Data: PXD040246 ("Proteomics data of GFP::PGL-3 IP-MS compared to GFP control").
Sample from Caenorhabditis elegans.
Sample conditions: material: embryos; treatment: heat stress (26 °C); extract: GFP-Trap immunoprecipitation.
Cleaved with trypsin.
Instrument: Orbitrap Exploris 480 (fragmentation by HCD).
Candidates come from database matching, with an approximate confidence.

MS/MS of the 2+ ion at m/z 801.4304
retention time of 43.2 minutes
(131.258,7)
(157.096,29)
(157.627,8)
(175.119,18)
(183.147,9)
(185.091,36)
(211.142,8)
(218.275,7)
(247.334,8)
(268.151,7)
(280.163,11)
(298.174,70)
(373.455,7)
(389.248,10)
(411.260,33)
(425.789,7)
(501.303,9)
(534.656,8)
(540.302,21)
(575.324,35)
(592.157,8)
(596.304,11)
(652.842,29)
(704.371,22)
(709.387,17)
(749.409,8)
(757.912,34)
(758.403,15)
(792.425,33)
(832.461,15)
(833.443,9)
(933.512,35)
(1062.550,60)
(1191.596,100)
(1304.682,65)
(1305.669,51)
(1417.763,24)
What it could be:
1. SPILEETKEWTLR, probability 0.99
Modifications: none | Chemical formula: C72H116N18O23 | Calculated monoisotopic mass: 1600.8461 Da | Error: +0.1 ppm | Intensity explained: 83% | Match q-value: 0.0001 | Observed mass: 1600.846 Da | Stretches of unproven order: T11-L12
Explained peaks: 175.119 (y1) | 389.248 (y3) | 575.324 (y4) | 704.371 (y5) | 832.461 (y6) | 933.512 (y7) | 1062.550 (y8) | 1191.596 (y9) | 596.304 (y9++) | 1304.682 (y10) | 652.842 (y10++) | 1417.763 (y11) | 709.387 (y11++) | 757.912 (y12++) | 185.091 (b2) | 298.174 (b3) | 411.260 (b4) | 540.302 (b5) | 749.409 (y12-NH3++) | 280.163 (b3-H2O) | 157.096 (a2) | 792.425 (prec-H2O++) | 183.147 (internal PI-CO) | 211.142 (internal PI)